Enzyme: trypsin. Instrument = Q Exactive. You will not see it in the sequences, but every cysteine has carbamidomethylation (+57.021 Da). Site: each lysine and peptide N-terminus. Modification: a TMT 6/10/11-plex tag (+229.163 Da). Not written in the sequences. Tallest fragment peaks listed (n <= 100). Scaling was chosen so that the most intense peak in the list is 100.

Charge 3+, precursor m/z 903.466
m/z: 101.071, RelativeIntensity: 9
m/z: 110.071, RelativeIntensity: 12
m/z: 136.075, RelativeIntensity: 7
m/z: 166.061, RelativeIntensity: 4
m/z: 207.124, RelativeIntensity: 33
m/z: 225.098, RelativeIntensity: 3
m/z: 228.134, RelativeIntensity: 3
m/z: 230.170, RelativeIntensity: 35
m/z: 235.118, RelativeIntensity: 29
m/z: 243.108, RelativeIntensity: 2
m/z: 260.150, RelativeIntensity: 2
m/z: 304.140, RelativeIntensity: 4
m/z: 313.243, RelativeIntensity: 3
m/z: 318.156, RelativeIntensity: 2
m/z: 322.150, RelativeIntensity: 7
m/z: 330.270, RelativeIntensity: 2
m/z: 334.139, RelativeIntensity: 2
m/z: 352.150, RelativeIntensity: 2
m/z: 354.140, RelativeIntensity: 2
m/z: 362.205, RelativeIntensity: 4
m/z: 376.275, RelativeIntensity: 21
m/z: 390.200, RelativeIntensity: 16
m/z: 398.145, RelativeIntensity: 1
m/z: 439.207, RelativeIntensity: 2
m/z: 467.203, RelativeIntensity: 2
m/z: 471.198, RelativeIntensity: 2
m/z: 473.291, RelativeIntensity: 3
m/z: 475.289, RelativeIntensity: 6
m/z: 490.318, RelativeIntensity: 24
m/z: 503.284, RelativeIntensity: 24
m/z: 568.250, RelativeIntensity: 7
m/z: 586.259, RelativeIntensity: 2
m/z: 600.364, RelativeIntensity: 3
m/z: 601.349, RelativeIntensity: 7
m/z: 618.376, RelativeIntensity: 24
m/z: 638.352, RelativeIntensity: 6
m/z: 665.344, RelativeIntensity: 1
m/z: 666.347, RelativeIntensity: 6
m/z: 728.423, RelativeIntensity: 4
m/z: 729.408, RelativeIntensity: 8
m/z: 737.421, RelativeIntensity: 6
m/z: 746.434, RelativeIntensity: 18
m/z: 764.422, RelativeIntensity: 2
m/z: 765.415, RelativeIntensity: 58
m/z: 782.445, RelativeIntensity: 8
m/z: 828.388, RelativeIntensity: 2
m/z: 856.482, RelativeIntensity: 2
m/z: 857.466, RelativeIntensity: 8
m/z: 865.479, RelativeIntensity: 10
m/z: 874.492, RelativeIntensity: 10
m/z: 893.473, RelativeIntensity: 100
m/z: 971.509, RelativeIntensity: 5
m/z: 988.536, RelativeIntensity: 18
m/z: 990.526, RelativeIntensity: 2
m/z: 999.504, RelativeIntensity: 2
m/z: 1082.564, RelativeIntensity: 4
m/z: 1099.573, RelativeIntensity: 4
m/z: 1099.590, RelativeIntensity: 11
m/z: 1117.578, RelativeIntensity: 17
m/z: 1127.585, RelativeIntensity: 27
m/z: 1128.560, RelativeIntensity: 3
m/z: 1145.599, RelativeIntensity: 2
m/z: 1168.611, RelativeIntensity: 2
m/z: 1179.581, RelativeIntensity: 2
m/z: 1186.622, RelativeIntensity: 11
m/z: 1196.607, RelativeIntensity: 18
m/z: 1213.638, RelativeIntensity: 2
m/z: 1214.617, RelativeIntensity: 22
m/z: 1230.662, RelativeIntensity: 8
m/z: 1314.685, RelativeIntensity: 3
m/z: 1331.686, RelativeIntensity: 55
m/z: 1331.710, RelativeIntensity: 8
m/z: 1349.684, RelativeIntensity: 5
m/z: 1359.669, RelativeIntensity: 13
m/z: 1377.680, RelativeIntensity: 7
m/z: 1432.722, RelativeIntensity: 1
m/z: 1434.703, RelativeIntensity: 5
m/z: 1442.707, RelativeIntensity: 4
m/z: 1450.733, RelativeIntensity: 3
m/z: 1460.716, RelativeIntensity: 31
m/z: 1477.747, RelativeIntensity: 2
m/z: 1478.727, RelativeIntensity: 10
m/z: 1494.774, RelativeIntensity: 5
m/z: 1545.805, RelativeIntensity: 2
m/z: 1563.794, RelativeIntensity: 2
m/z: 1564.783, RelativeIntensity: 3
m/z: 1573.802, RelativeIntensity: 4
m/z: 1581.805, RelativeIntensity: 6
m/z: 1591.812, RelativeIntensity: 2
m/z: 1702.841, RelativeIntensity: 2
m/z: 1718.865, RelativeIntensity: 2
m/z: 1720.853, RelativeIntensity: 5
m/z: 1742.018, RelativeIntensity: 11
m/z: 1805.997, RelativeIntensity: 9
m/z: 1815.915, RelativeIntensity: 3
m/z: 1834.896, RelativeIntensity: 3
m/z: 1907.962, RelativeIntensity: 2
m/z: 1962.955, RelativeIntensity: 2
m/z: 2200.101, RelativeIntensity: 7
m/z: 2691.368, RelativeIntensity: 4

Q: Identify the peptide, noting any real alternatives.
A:
1. CIYVQPHSYTIENQQQNK - very high, 99%

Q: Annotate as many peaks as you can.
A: [(101.071, "Q immonium"), (110.071, "H immonium"), (136.075, "Y immonium"), (207.124, "int(PH-CO)"), (225.098, "int(HS)"), (228.134, "int(VQ)"), (230.170, "intact tag"), (235.118, "int(PH)"), (243.108, "int(NQ)"), (304.140, "int(PHS-H2O)"), (322.150, "int(PHS)"), (334.139, "int(SYT-H2O)"), (352.150, "int(SYT)"), (362.205, "a1"), (376.275, "y1"), (390.200, "b1"), (473.291, "y2-NH3"), (475.289, "a2"), (490.318, "y2"), (503.284, "b2"), (586.259, "int(PHSYT)"), (600.364, "y3-H2O"), (601.349, "y3-NH3"), (618.376, "y3"), (638.352, "a3"), (666.347, "b3"), (728.423, "y4-H2O"), (729.408, "y4-NH3"), (737.421, "a4"), (746.434, "y4"), (765.415, "b4"), (857.466, "y5-NH3"), (865.479, "a5"), (874.492, "y5"), (893.473, "b5"), (971.509, "y6-NH3"), (988.536, "y6"), (990.526, "b6"), (1099.573, "y7-H2O"), (1099.590, "a7"), (1117.578, "y7"), (1127.585, "b7"), (1186.622, "a8"), (1196.607, "b8-H2O"), (1213.638, "y8-NH3"), (1214.617, "b8"), (1230.662, "y8"), (1314.685, "y9-NH3"), (1331.710, "y9"), (1349.684, "a9"), (1359.669, "b9-H2O"), (1377.680, "b9"), (1450.733, "a10"), (1460.716, "b10-H2O"), (1477.747, "y10-NH3"), (1478.727, "b10"), (1494.774, "y10"), (1563.794, "y11-H2O"), (1564.783, "y11-NH3"), (1573.802, "b11-H2O"), (1581.805, "y11"), (1591.812, "b11"), (1702.841, "b12-H2O"), (1718.865, "y12"), (1720.853, "b12"), (1815.915, "y13"), (1834.896, "b13"), (1962.955, "b14")]

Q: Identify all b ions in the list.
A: b1, b2, b3, b4, b5, b6, b7, b8, b9, b10, b11, b12, b13 and b14.

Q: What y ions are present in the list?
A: y1, y2, y3, y4, y5, y6, y7, y8, y9, y10, y11, y12 and y13.

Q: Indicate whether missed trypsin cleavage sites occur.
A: Missed cleavages: none.